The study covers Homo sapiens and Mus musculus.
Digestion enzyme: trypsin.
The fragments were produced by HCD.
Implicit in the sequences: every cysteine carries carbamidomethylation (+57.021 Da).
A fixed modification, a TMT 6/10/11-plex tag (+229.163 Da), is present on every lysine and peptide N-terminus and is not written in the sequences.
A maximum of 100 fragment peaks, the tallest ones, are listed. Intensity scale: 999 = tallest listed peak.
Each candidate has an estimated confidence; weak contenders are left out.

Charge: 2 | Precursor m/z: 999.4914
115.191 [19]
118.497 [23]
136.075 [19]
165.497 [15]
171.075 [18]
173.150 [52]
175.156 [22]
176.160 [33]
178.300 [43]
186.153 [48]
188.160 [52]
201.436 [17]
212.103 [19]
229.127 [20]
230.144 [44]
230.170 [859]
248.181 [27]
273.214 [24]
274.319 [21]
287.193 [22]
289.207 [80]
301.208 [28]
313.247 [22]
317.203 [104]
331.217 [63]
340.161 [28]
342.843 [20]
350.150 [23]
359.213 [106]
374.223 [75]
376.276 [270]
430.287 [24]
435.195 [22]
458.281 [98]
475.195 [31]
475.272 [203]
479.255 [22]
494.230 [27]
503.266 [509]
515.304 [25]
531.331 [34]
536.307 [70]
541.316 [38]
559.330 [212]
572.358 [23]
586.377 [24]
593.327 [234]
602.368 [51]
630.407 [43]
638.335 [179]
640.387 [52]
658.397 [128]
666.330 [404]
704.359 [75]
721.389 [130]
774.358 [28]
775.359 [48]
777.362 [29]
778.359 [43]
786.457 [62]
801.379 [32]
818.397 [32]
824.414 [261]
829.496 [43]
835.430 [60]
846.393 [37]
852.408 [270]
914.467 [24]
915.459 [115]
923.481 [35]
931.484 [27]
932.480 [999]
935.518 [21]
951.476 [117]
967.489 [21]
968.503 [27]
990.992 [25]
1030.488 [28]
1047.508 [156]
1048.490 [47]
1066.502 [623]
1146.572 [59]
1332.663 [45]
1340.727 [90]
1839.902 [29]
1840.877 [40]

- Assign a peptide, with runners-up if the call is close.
  SGEYWVDPNQGCK (prob. 99%)

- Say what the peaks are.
  136.075 immonium Y | 212.103 int(PN) | 230.170 intact tag | 289.207 a(1) | 317.203 b(1) | 340.161 int(PNQ) | 350.150 int(YW) | 374.223 b(2) | 376.276 y(1) | 475.272 a(3) | 503.266 b(3) | 536.307 y(2) | 593.327 y(3) | 638.335 a(4) | 666.330 b(4) | 704.359 y(4)-NH3 | 721.389 y(4) | 818.397 y(5)-NH3 | 824.414 a(5) | 835.430 y(5) | 852.408 b(5) | 915.459 y(6)-NH3 | 923.481 a(6) | 932.480 y(6) | 951.476 b(6) | 1030.488 y(7)-NH3 | 1047.508 y(7) | 1048.490 b(7)-H2O | 1066.502 b(7) | 1146.572 y(8) | 1332.663 y(9)

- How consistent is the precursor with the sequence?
  Using the theoretical m/z of 999.4932, one obtains an error of -1.8 ppm.

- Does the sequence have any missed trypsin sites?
  No missed cleavages.

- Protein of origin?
  Collagen alpha-1(III) chain (COL3A1, P02461, Homo sapiens), residues 1274 to 1286 (shared; other genes: 1).

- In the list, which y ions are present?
  y1, y2, y3, y4, y5, y6, y7, y8 and y9.